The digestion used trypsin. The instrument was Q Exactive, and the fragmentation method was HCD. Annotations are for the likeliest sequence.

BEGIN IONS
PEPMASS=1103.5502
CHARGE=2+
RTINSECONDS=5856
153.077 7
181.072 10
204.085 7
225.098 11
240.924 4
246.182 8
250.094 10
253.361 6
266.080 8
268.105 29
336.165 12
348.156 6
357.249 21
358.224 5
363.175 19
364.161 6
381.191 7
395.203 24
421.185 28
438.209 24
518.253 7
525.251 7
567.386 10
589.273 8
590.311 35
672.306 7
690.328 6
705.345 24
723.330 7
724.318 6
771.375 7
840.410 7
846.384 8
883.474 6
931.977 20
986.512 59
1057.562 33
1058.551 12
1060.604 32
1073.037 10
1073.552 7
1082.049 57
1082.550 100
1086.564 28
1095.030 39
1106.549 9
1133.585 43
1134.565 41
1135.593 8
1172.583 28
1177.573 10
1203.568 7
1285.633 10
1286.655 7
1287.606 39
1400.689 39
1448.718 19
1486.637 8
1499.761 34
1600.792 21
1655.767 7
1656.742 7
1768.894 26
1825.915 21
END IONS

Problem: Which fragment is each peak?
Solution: 246.182: y_2 +VK | 590.311: y_5 +NTE | 705.345: y_6 +D | 986.512: y_9 +PAI | 1057.562: y_10 +A | 1172.583: y_11 +D | 1287.606: y_12 +D | 1400.689: y_13 +I | 1499.761: y_14 +V | 1600.792: y_15 +T | 1768.894: y_17 +PA | 1825.915: y_18 +G | 181.072: b_1 +(carb)-H | 268.105: b_2 +S | 381.191: b_3 +L | 438.209: b_4 +G | 250.094: b_2-H2O | 363.175: b_3-H2O | 153.077: a_1 | 1095.030: p-NH3++

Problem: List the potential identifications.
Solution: (carb)-HSLGPATVIDDAPAIDNTEVK
Estimated confidence: high
Lower-ranked matches: -

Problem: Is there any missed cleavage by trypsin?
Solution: There are none.